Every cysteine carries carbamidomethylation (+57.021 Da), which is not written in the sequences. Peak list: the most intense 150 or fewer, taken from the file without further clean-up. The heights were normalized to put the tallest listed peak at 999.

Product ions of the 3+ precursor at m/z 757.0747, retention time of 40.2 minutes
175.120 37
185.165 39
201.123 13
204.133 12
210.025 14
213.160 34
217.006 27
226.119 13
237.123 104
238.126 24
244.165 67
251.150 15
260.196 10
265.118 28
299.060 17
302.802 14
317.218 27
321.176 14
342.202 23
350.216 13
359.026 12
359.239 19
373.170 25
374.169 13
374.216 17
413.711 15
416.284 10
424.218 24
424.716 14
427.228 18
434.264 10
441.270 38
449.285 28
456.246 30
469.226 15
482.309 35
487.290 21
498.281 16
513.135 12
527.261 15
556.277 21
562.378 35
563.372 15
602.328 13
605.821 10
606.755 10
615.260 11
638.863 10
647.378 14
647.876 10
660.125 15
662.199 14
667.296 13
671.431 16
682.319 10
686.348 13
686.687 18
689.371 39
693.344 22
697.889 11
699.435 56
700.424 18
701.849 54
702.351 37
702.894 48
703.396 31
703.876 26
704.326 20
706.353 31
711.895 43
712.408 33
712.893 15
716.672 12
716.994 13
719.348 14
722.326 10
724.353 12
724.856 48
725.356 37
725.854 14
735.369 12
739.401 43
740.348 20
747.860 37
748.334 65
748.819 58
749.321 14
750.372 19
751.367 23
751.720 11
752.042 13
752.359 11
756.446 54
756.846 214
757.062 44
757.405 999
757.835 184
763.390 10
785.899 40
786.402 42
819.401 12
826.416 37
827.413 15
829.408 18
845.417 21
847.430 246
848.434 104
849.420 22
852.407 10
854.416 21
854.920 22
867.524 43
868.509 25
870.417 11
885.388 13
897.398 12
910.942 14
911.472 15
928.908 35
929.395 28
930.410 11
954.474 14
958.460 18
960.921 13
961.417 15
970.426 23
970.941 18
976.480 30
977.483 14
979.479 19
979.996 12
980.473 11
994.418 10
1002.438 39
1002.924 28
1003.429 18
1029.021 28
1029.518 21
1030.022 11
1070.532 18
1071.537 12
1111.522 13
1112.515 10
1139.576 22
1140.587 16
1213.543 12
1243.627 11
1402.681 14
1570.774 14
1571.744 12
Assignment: IVVHLHPAPSNKEPGPFQSSK
Reliability: 0.99
Explained intensity: 27%
Bonds covered: 11 of 20
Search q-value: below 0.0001
Source protein: Vacuolar protein-sorting-associated protein 36 (Vps36, Q91XD6)
Position in protein: 82-102
Protein's organism: Mus musculus
Fragment ions:
185.165 a2
213.160 b2
321.176 y3
350.216 b6^2
424.218 y8^2
424.716 y8^2 13C
427.228 internal-PSNK
434.264 b8^2
449.285 b4
527.261 internal-PGPFQ
562.378 b5
638.863 b12-NH3^2
647.378 b12^2
647.876 b12^2 13C
671.431 a6
693.344 y6
699.435 b6
701.849 y13^2
702.351 y13^2 13C
702.894 b13-H2O^2
703.396 b13-H2O^2 13C
711.895 b13^2
750.372 y7
785.899 y15^2
786.402 y15^2 13C
829.408 y8-H2O
845.417 y16-H2O^2
847.430 y8
848.434 y8 13C
854.416 y16^2
854.920 y16^2 13C
867.524 b8
958.460 y9-H2O
976.480 y9
977.483 y9 13C
979.479 y18^2
1029.021 y19^2
1029.518 y19^2 13C
1030.022 y19^2 13C2
1402.681 y13
1570.774 y15

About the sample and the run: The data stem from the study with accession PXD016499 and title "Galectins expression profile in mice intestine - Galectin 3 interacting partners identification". Source species: Mus musculus. Recorded for this sample: strain: C57BL/6; material: jejunum enterocytes. Digestion enzyme: trypsin. Fragmentation = HCD.